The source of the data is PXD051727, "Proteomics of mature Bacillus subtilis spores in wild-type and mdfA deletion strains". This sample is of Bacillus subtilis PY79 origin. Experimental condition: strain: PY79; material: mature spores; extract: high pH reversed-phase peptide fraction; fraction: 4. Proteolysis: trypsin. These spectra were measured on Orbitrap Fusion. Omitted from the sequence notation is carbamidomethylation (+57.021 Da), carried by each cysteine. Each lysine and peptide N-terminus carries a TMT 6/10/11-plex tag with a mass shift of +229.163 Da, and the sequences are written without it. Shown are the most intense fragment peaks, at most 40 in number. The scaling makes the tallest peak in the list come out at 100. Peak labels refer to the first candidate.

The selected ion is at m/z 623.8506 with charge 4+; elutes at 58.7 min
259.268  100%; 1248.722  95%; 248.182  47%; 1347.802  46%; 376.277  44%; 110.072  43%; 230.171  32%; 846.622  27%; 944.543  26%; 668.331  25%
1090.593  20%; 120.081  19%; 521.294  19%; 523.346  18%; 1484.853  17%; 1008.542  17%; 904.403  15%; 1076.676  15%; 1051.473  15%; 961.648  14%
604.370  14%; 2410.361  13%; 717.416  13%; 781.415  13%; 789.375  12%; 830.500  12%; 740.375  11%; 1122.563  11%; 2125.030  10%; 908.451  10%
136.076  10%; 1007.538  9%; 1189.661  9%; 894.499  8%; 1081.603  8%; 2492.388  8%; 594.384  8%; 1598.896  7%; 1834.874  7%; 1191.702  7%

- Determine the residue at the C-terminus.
  K = lysine.

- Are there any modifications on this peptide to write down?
  Yes (oxidation on M3).

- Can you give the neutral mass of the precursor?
  2491.373 Da, which is the difference m/z − 1.00728 multiplied by 4.

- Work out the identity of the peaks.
  - 376.277: y1
- 846.622: y3
- 961.648: y4
- 1076.676: y5
- 1191.702: y6
- 1248.722: y7
- 1347.802: y8
- 1484.853: y9
- 1598.896: y10
- 521.294: b2
- 668.331: b3
- 781.415: b4
- 894.499: b5
- 1008.542: b6
- 717.416: b4-CH4SO
- 830.500: b5-CH4SO
- 944.543: b6-CH4SO
- 1081.603: b7-CH4SO
- 2492.388: parent
- 110.072: Imm-H
- 136.076: Imm-Y
- 230.171: whole tag

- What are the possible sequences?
  YQM(ox)LLNHVGDDDLKK (very strong)

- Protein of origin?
  Uncharacterized protein YvdQ (yvdQ, O06998), residues 35 to 49.

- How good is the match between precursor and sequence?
  Calculation gives m/z 623.8501, hence an error of +0.8 ppm.